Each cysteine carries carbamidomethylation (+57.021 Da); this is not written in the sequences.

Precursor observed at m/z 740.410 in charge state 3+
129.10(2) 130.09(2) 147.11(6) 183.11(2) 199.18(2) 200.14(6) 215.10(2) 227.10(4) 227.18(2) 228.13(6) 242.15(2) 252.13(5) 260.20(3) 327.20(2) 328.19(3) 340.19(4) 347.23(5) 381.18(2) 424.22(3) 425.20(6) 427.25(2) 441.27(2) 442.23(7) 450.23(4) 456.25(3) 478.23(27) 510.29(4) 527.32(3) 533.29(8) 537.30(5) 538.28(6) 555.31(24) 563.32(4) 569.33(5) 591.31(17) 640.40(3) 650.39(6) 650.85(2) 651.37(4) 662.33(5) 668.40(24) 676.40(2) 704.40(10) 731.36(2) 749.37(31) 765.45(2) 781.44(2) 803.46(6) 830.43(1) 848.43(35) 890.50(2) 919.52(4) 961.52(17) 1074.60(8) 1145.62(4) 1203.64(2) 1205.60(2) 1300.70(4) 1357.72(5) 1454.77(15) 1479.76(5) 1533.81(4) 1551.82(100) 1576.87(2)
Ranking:
- QVVDIIPPGPELLVSEGESIK (prob. 0.99)
Monoisotopic mass: 2218.2097 Da | Protein match: Cytochrome f (petA, Q3C1I8) | Observed mass: 2218.208 Da | Residues the ladder does not order: Q1-V2, G17-E18
Explained peaks: y1-18 (129.10) | y1-17 (130.09) | y1 (147.11) | II-28 internal (199.18) | a2 (200.14) | VD internal (215.10) | PE internal (227.10) | II internal (227.18) | b2 (228.13) | PPG internal (252.13) | y2 (260.20) | b3 (327.20) | VDI internal (328.19) | PEL internal (340.19) | y3 (347.23) | PGPE internal (381.18) | b4-18 (424.22) | b4-17 (425.20) | VVDI internal (427.25) | VDII internal (441.27) | b4 (442.23) | PPGPE internal (478.23) | a5 (527.32) | y5 (533.29) | b5-18 (537.30) | b5-17 (538.28) | b5 (555.31) | PPGPEL internal (591.31) | a6 (640.40) | b6-18 (650.39) | y12^2 (650.85) | b6-17 (651.37) | y6 (662.33) | b6 (668.40) | y7-18 (731.36) | y7 (749.37) | b7 (765.45) | y8-18 (830.43) | y8 (848.43) | b9 (919.52) | y9 (961.52) | y10 (1074.60) | b11 (1145.62) | y11 (1203.64) | y12 (1300.70) | y13 (1357.72) | y14 (1454.77) | y15-18 (1533.81) | y15 (1551.82)

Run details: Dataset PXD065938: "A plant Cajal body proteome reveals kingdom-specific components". The sample analysed here came from Nicotiana benthamiana. Recorded for this sample: material: leaf nuclear fractions and isolated Cajal bodies; extract: fluorescence-activated sorted nuclei and particles, crosslink reversed; method: label-free, Orbitrap Exploris 480, top20 HCD; pooled peak list. Enzyme used for proteolysis: trypsin. The software merged each recognised isotope cluster into one peak at charge 1.